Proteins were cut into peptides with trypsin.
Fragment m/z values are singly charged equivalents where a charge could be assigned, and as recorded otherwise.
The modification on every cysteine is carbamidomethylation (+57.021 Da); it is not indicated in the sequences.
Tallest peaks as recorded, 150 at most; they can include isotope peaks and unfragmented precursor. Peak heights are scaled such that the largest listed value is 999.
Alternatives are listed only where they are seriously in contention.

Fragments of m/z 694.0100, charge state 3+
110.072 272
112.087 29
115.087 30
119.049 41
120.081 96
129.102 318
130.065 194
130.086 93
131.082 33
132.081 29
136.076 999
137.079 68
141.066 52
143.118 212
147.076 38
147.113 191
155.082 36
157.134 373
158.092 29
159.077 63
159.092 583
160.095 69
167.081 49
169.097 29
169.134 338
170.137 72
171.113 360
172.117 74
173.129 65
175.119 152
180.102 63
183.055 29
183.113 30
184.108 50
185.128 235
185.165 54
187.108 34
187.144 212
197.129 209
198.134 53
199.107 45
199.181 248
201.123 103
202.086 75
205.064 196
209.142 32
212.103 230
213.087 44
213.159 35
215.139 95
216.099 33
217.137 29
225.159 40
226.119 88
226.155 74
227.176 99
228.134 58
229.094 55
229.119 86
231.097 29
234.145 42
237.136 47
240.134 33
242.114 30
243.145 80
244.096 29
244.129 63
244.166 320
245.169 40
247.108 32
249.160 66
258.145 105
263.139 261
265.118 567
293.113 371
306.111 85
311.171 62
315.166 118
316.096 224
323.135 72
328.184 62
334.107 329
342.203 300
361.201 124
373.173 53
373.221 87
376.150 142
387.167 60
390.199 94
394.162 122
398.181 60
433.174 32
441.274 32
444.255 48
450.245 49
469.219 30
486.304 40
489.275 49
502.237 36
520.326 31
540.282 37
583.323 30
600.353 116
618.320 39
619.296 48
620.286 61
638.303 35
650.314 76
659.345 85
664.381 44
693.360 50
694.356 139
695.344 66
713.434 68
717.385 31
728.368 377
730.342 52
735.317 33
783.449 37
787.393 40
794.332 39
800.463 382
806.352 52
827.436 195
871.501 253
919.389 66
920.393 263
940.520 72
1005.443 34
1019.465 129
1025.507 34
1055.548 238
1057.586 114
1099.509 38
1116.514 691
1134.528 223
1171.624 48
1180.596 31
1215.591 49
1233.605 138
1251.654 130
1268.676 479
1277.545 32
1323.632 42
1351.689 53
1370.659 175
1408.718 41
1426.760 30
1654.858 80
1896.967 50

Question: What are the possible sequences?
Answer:
  YETLM(+15.99)GTPNWASLNNKPK (almost certain)

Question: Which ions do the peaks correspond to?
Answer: 136.076 [imm Y]; 159.092 [imm W]; 265.118 [a2]; 1268.676 [y11]; 800.463 [y7]; 293.113 [b2]; 244.166 [y2]; 129.102 [y1-H2O]; 871.501 [y8]; 147.113 [y1]; 376.150 [b3-H2O]; 1251.654 [y11-NH3]; 394.162 [b3]; 315.166 [internal-SLN]; 600.353 [y5]; 1057.586 [y9]; 130.086 [y1-NH3]; 306.111 [internal-M(+15.99)GT]; 226.155 [y2-H2O]; 160.095 [imm W isotope]; 713.434 [y6]; 137.079 [imm Y isotope]; 398.181 [internal-PNW]; 1171.624 [y10]; 486.304 [y4]; 787.393 [y14++]; 245.169 [y2 isotope]; 1005.443 [b9-H2O]; 469.219 [internal-PNWA]; 583.323 [y5-NH3]

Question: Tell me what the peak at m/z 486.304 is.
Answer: You are looking at y4 at m/z 486.304, which corresponds to the last 4 residues (NKPK), charge 1+.

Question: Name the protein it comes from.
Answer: U3 small nucleolar RNA-associated protein 18 homolog (LOC118268194, A0A9R0D333, Spodoptera frugiperda), residues 77 to 94; the same sequence is also encoded elsewhere (other genes: 1).

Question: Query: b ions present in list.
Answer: b2 and b3.